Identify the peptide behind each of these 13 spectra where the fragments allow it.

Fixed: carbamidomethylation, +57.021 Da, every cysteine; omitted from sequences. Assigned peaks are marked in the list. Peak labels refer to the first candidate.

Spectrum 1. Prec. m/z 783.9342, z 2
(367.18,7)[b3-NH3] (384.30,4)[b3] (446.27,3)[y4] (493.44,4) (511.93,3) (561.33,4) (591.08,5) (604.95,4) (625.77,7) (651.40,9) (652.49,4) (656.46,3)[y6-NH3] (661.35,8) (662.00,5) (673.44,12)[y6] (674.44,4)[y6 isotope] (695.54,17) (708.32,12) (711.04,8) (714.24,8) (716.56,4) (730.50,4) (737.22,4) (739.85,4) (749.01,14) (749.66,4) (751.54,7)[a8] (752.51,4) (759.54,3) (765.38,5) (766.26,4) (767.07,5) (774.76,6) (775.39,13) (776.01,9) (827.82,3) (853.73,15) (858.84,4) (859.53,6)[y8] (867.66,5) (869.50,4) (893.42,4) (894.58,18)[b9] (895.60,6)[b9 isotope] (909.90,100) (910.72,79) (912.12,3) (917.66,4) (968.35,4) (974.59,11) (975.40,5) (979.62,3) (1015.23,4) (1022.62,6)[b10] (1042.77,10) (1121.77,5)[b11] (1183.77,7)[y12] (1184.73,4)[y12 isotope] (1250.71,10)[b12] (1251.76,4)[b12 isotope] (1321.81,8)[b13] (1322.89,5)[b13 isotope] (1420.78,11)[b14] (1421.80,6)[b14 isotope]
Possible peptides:
1. NRLPAGVADQVEAVK	0.99

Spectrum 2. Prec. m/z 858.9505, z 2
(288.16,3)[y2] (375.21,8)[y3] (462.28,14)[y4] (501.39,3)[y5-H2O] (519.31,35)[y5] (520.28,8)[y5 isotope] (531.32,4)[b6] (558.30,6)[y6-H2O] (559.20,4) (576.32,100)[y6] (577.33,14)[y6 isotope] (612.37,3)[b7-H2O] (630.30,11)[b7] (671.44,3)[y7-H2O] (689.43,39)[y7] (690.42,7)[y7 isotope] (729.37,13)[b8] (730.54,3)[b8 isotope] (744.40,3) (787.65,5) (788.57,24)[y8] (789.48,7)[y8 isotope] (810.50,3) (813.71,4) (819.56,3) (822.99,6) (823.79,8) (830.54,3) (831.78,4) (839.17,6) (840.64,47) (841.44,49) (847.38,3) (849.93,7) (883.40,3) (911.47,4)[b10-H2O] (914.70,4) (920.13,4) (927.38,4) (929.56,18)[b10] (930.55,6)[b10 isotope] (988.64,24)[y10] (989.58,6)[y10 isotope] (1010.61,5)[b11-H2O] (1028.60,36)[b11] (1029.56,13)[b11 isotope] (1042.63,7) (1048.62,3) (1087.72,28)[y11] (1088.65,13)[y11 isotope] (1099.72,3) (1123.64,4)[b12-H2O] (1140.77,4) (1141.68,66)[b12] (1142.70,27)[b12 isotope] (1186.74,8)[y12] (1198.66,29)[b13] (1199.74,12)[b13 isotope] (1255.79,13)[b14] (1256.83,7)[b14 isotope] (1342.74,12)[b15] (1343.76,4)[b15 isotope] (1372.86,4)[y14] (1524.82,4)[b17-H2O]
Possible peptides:
1. GGMVDAVVEAVLGGSSLR	0.99

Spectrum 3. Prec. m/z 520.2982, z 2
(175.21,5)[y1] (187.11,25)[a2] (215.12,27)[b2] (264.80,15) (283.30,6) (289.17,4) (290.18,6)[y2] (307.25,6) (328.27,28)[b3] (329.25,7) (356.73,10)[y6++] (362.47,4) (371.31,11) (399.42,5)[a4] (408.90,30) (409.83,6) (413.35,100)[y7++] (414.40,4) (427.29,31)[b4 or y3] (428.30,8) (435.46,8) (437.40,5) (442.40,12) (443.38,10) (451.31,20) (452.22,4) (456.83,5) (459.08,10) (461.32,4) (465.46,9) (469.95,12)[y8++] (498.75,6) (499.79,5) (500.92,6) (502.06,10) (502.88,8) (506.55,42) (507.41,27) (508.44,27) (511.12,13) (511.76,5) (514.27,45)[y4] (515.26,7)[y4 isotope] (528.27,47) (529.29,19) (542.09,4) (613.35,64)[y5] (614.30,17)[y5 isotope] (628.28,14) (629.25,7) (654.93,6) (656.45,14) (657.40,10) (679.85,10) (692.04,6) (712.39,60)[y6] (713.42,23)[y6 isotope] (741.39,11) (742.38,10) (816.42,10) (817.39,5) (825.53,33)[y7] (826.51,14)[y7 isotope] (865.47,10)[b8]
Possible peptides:
1. TLIVVSHDR	0.99

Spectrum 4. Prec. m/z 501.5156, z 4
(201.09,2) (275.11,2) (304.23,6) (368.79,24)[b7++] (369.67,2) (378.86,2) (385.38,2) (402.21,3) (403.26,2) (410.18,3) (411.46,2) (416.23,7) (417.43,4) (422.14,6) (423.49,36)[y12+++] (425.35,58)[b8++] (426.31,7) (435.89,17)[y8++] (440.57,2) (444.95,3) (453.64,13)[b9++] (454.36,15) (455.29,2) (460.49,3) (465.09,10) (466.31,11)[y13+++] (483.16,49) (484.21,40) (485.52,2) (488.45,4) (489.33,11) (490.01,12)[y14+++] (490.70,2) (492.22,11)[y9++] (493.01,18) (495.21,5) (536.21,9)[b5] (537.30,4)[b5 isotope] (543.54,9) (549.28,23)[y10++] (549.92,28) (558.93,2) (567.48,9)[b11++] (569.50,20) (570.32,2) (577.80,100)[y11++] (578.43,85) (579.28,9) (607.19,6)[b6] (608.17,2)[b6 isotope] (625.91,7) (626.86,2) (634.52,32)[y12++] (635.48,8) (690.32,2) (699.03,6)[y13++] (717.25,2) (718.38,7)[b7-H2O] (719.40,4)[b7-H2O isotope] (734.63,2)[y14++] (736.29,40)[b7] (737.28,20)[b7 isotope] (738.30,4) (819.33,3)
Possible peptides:
1. HATPEAELGNLNIGSRPAR	0.90

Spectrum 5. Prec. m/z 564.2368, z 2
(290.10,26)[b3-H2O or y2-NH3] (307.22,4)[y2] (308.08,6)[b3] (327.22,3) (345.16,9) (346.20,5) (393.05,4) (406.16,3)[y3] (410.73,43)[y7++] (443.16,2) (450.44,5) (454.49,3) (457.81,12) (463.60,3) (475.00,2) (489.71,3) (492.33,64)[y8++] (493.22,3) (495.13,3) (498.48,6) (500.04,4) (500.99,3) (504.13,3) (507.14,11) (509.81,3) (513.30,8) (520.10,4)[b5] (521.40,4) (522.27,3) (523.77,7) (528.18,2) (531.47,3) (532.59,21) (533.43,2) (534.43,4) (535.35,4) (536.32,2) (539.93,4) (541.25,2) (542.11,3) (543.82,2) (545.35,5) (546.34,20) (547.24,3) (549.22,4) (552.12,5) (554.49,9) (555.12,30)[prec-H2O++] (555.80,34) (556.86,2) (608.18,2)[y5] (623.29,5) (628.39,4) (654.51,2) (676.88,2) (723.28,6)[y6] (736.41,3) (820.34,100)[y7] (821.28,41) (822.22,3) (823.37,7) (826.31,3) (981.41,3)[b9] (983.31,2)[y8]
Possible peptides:
1. GSYPDSDVCK	0.99

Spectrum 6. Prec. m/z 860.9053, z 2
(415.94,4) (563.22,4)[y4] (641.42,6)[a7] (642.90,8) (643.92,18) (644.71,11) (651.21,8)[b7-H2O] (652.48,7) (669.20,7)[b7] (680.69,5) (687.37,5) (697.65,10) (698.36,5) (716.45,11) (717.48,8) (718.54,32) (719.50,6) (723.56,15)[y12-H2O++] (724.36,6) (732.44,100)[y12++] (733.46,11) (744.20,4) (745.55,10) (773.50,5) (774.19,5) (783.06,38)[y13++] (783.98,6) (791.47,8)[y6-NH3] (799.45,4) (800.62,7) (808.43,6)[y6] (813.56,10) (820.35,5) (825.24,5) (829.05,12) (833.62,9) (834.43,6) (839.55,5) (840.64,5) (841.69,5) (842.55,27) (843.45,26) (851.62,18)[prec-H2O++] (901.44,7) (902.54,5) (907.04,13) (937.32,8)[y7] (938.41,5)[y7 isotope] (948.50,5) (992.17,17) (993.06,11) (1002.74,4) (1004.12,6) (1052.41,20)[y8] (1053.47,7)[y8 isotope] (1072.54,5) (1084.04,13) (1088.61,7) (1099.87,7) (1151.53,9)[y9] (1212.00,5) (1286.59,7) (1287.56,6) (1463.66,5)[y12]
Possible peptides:
1. GVTPNTVDENMM(ox)QLR	0.80
2. GVTPNTVDENM(ox)MQLR	0.15
The doubt is over which residue is modified.

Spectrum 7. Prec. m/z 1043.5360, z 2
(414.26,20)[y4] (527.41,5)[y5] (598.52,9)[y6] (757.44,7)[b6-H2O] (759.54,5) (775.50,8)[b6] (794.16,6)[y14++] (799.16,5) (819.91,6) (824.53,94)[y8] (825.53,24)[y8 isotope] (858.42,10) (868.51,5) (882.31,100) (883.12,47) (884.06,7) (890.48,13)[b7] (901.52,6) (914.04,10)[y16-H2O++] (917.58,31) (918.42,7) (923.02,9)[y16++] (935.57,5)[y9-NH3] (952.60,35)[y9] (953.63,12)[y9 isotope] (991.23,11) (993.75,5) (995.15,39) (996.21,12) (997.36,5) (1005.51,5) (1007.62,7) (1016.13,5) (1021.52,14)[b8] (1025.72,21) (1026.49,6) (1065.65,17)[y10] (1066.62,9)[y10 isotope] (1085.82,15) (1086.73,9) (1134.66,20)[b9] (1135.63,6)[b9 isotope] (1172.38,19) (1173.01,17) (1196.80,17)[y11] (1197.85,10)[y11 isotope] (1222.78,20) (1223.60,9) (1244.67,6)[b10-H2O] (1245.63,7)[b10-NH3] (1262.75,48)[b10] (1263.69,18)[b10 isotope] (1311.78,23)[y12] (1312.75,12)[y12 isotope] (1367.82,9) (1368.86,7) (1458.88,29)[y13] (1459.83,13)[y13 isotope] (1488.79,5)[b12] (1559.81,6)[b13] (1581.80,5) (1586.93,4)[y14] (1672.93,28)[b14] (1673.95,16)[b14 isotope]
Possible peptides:
1. LQEEKFDMLQPEAIPAAR	0.99

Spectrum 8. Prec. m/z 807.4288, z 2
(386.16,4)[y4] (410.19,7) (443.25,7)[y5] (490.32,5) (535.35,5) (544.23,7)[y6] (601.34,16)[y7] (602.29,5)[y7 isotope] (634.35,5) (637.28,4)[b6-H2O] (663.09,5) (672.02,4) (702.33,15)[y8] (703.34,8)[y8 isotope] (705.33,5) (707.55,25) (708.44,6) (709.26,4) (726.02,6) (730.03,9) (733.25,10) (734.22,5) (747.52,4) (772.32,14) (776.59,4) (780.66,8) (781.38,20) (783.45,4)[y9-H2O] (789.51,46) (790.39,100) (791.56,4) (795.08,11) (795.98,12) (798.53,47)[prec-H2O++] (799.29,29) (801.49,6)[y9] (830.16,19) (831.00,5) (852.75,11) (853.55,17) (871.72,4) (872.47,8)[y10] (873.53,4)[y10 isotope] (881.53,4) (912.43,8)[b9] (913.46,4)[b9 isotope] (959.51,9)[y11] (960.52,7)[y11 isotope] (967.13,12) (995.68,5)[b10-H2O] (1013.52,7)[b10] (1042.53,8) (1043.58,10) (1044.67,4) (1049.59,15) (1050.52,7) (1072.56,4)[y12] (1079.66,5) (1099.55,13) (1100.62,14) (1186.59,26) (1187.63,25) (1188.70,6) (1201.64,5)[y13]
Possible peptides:
1. ELGIELSAVTGTGPGGR	0.99

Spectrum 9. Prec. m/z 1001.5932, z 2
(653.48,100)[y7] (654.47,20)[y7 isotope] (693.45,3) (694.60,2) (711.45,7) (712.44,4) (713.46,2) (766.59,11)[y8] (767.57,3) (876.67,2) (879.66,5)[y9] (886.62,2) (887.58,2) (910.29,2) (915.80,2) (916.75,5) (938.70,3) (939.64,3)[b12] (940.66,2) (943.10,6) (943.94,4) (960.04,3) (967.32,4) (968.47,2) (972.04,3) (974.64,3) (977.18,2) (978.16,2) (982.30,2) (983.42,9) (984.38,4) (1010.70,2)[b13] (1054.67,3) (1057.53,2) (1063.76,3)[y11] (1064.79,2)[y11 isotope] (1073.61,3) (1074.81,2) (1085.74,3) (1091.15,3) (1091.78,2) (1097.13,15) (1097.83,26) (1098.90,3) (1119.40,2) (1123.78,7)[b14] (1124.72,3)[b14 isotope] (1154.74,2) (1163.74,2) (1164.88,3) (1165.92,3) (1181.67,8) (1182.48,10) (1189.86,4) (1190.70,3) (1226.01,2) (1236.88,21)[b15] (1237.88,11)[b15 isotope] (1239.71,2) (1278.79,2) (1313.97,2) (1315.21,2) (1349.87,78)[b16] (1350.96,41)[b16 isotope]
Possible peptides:
1. AAAAALAASGLAALLLPPGGAVR	0.90

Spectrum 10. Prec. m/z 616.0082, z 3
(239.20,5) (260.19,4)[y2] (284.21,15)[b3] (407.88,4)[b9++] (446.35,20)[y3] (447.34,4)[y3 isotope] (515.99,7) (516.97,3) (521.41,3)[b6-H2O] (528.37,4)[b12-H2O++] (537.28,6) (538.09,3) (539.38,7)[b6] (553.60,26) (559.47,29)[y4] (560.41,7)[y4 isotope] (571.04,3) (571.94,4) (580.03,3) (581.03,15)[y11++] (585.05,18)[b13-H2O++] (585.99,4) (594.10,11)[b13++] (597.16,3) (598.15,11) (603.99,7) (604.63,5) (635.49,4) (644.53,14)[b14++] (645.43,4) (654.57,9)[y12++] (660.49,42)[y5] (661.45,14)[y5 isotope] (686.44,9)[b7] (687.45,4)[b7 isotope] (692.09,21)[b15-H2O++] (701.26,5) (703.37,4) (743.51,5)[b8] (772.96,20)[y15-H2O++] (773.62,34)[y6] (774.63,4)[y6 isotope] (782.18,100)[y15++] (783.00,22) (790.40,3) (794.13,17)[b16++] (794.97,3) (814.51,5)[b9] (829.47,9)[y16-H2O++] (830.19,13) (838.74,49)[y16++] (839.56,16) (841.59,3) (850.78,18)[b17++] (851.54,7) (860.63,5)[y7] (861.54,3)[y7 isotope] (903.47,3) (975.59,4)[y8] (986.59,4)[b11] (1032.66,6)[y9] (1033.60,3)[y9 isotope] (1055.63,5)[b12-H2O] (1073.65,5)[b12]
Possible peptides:
1. AVLPSAFGAGDSLTIWLK	0.99

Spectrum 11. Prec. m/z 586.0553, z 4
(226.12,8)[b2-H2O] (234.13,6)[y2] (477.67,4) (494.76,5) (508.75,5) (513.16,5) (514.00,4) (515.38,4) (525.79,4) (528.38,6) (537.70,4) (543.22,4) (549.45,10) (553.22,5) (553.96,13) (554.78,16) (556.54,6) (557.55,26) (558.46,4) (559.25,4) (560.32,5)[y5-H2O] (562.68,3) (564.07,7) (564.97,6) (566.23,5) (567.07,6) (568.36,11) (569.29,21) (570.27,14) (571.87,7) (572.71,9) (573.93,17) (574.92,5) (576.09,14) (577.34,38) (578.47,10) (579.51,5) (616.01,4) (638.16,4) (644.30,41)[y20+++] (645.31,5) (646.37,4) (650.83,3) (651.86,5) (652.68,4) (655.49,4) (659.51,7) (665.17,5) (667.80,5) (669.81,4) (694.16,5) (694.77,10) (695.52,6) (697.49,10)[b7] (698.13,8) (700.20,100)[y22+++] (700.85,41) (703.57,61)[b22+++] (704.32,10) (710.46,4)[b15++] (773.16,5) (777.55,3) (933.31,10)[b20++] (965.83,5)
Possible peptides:
1. DKPAPTSGAVKPQAAASDATKDSK	0.95

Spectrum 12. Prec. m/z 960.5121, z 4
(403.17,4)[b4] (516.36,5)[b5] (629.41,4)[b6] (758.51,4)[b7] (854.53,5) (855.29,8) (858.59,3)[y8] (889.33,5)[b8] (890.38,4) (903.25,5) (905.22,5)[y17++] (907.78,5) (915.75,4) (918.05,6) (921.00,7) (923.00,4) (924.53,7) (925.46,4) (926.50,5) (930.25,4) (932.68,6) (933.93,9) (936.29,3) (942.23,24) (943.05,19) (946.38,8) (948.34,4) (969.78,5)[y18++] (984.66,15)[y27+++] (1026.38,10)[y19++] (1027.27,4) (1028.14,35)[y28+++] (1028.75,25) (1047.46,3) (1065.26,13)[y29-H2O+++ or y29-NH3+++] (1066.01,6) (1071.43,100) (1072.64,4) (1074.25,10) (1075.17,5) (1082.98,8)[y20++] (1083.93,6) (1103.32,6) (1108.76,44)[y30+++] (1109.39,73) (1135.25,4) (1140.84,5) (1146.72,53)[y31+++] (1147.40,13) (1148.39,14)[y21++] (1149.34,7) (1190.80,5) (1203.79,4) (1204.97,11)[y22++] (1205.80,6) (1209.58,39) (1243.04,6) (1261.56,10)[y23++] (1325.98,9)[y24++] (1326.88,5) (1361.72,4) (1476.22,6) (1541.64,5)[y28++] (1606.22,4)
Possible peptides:
1. ITGMLLEMDNAELLMLLESHEALVSKVDEAIAVLK	0.90

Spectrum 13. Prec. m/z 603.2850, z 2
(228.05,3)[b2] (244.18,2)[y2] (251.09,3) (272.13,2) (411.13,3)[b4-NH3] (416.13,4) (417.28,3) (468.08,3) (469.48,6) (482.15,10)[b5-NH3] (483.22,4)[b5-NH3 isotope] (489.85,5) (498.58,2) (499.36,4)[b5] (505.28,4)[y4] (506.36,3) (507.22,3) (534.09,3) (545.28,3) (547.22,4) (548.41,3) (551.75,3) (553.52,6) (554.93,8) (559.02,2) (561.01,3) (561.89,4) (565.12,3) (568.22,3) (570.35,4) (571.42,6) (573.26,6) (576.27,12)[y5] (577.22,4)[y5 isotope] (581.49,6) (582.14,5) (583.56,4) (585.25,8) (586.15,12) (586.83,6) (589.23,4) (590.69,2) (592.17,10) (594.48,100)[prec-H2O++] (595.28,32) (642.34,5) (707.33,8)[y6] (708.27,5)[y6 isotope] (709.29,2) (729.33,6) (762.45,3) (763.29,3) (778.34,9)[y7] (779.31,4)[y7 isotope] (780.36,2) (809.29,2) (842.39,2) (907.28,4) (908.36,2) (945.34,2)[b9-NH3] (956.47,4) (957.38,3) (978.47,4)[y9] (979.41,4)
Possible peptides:
1. QVAEAMANM(ox)PK	0.98

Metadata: The sample originates from Chlamydomonas reinhardtii. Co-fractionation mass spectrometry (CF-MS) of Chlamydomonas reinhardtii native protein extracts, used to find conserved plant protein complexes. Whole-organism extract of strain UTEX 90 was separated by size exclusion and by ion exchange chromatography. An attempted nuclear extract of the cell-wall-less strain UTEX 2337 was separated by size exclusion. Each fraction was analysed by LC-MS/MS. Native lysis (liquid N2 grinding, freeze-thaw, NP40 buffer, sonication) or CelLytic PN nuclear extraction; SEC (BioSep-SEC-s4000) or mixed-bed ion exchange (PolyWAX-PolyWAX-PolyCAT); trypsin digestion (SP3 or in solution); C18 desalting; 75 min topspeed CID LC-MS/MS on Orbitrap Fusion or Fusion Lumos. Proteolysis: trypsin. The fragment scans are low resolution (about ±0.5 m/z).